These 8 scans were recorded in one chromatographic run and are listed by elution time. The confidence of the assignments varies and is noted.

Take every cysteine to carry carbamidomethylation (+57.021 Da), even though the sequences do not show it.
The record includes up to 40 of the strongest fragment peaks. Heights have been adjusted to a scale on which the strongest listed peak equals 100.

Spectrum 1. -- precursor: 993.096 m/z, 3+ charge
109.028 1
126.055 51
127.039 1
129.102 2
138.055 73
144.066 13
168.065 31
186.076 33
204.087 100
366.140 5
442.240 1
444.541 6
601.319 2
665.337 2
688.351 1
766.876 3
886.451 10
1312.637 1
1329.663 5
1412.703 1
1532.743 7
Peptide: GNGSKPTSPEEVK plus an N-glycan near 1648 Da; its composition is open - fairly high, 90%
Annotated peaks: y1-H2O = 129.102, oxonium HexNAc fragment = 138.055, oxonium HexNAc fragment = 144.066, oxonium HexNAc-2H2O = 168.065, oxonium HexNAc-H2O = 186.076, oxonium HexNAc = 204.087, oxonium HexHexNAc = 366.140, y5 = 601.319, Y0^2 = 665.337, y6 = 688.351, Y1^2 = 766.876, y8 = 886.451, Y0 = 1329.663, Y1 = 1532.743

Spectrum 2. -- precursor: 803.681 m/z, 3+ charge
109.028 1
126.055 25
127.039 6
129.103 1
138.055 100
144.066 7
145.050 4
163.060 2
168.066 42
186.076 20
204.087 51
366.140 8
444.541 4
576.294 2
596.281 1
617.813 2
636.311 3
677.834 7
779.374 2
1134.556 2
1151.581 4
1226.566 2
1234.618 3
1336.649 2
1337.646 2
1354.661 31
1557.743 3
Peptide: no confident match

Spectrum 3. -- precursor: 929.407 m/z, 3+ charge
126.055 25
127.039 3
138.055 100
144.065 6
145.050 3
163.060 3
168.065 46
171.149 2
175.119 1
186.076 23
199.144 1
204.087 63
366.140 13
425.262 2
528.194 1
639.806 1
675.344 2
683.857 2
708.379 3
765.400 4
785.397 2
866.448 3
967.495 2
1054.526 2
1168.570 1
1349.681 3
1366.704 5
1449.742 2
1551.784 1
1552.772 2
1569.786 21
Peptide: VVN[Glycan:HexNAc3Hex5]STTGPGEHLR - fairly high, 90%
Annotated peaks: oxonium HexNAc fragment = 138.055, oxonium HexNAc fragment = 144.065, oxonium HexNAc-2H2O = 168.065, a2 = 171.149, y1 = 175.119, oxonium HexNAc-H2O = 186.076, b2 = 199.144, oxonium HexNAc = 204.087, oxonium HexHexNAc = 366.140, y3 = 425.262, oxonium Hex2HexNAc = 528.194, Y0^2 = 683.857, y6 = 708.379, y7 = 765.400, Y1^2 = 785.397, y8 = 866.448, y9 = 967.495, y10 = 1054.526, y11 = 1168.570, Y0 = 1366.704, Y1 = 1569.786

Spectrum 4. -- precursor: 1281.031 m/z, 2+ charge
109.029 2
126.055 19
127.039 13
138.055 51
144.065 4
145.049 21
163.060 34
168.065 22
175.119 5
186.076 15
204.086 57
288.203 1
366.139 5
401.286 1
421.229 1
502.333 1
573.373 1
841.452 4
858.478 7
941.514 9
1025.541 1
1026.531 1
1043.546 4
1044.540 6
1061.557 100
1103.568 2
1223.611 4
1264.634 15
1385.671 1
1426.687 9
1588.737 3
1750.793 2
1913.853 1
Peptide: NGN[Glycan:HexNAc2Hex8]ATLLR - fairly high, 90%
Annotated peaks: oxonium HexNAc fragment = 138.055, oxonium HexNAc fragment = 144.065, oxonium HexNAc-2H2O = 168.065, y1 = 175.119, oxonium HexNAc-H2O = 186.076, oxonium HexNAc = 204.086, y2 = 288.203, oxonium HexHexNAc = 366.139, y3 = 401.286, y4 = 502.333, y5 = 573.373, Y0 = 858.478, Y1 = 1061.557, Y2 = 1264.634, Y3 = 1426.687, Y4 = 1588.737, Y5 = 1750.793

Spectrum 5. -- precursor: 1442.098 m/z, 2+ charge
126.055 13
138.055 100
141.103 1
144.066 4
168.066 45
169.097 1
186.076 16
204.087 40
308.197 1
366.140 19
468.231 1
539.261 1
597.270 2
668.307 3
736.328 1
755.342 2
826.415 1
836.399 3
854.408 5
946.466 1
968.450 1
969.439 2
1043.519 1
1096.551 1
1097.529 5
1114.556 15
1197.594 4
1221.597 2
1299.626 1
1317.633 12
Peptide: APPICESVNK plus an N-glycan near 1769 Da; its composition is open - fairly high, 90%
Annotated peaks: oxonium HexNAc fragment = 138.055, a2 = 141.103, oxonium HexNAc fragment = 144.066, oxonium HexNAc-2H2O = 168.066, b2 = 169.097, oxonium HexNAc-H2O = 186.076, oxonium HexNAc = 204.087, internal PPI = 308.197, oxonium HexHexNAc = 366.140, internal PPIC = 468.231, b5 = 539.261, internal PPICE = 597.270, b6 = 668.307, y6 = 736.328, b7 = 755.342, a8 = 826.415, b8-H2O = 836.399, b8 = 854.408, y8 = 946.466, b9 = 968.450, y9 = 1043.519, Y0 = 1114.556, Y1 = 1317.633

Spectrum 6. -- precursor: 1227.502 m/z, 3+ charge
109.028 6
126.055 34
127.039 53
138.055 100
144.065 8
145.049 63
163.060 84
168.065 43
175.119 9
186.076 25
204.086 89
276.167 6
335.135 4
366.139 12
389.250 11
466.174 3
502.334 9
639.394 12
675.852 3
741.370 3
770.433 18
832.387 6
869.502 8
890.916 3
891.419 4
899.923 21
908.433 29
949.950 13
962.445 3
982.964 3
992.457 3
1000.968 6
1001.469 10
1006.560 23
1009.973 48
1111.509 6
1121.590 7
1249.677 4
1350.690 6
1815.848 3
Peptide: YGN[Glycan:HexNAc2Hex9]MTQDHVMHLLTR - fairly high, 90%
Annotated peaks: oxonium HexNAc fragment = 138.055, oxonium HexNAc fragment = 144.065, oxonium HexNAc-2H2O = 168.065, y1 = 175.119, oxonium HexNAc-H2O = 186.076, oxonium HexNAc = 204.086, y2 = 276.167, b3 = 335.135, oxonium HexHexNAc = 366.139, y3 = 389.250, b4 = 466.174, y4 = 502.334, y5 = 639.394, y11^2 = 675.852, y12^2 = 741.370, y6 = 770.433, y7 = 869.502, Y0^2 = 908.433, y8 = 1006.560, Y1^2 = 1009.973, Y2^2 = 1111.509, y9 = 1121.590, y11 = 1350.690, Y0 = 1815.848

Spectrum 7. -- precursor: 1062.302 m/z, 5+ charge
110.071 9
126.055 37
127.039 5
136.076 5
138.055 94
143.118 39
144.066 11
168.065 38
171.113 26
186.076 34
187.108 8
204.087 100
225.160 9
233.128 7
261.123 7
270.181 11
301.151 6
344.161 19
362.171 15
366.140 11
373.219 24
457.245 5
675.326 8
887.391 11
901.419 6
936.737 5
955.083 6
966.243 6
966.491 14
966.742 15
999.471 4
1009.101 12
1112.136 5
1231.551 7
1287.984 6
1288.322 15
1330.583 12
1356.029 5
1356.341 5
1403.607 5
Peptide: unknown

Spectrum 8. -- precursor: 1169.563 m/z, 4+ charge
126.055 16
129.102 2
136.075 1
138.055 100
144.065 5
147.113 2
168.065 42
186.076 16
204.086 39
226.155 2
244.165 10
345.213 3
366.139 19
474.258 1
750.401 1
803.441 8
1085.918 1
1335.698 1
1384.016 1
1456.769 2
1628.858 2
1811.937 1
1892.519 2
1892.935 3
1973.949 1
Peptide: unknown

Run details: The sample was prepared from Mus musculus. The study maps site-specific N-glycoforms across six mouse tissues (kidney, liver, pancreas, spleen, stomach, testis) to compare glycan heterogeneity between tissues. It uses an MS1-based glycopeptide detection method (Glyco-RIDGE). Glycopeptides were desialylated and some were fractionated on reversed-phase (ODS) before LC-MS. Sample details: material: spleen. Enzyme used for proteolysis: trypsin. Acquisition instrument: LTQ Orbitrap Velos.